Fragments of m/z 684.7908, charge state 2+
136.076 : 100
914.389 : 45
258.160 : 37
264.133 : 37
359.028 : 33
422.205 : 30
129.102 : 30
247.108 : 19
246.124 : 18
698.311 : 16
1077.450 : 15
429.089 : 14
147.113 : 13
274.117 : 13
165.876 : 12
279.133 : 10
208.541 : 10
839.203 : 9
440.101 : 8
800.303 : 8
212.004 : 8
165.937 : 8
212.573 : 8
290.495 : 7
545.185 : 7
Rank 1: QYYSEFESGMK 0.99
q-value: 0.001 | Neutral mass: 1367.567 Da | Order not fixed by the main ion series: Q1-Y2, S4-E5, F6-E7, S8-M10
Matched peaks:
ion	m/z
y1-H2O	129.102
imm. Y	136.076
y1	147.113
a2	264.133
b2-H2O	274.117
y4	422.205
y6	698.311
y8	914.389
y9	1077.450

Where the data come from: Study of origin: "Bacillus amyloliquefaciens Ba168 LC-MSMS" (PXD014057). The sample under study is from Bacillus amyloliquefaciens. Conditions of this sample: strain: Ba168 (CGMCC 6462); material: culture supernatant proteins; medium: inorganic nitrogen medium (glucose, ammonium sulfate); time: 72 h; extract: ammonium sulfate precipitate, tryptic digest. Digest: trypsin. Instrument used: Q Exactive.